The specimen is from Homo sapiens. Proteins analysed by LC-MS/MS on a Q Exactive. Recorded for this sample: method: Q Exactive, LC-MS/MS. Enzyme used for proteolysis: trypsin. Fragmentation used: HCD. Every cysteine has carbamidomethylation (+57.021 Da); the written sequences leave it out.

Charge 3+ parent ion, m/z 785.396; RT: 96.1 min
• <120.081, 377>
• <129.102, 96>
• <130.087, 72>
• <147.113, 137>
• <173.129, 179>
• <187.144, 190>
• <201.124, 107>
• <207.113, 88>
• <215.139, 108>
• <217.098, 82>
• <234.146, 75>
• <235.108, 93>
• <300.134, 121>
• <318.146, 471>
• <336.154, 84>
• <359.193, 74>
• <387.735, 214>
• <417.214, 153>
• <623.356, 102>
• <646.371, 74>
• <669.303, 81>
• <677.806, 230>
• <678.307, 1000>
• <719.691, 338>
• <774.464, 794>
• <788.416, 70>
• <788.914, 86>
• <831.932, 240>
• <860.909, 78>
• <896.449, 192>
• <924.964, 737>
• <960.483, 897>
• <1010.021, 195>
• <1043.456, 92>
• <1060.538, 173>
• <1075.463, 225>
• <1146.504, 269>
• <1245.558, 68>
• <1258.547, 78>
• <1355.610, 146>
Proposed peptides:
  FSTVAGESGSADTVRDPRGFAVK | 90%
Chemical formula: C101H160N30O35
Share of listed intensity explained: 64%
Peaks accounted for:
y19(2+): 960.483
y7: 774.464
y18(2+): 924.964
b3-H2O: 318.146
immonium F: 120.081
y16(2+): 831.932
y7(2+): 387.735
y20(2+): 1010.021
y17(2+): 896.449
internal TV-CO: 173.129
y21(2+): 1060.538
b4-H2O: 417.214
y1: 147.113
internal TV: 201.124
y11(2+): 623.356
y1-H2O: 129.102
b2: 235.108
a2: 207.113
y15(2+) isotope: 788.914
b3: 336.154
b2-H2O: 217.098
internal STVA: 359.193
y1-NH3: 130.087
y15(2+): 788.416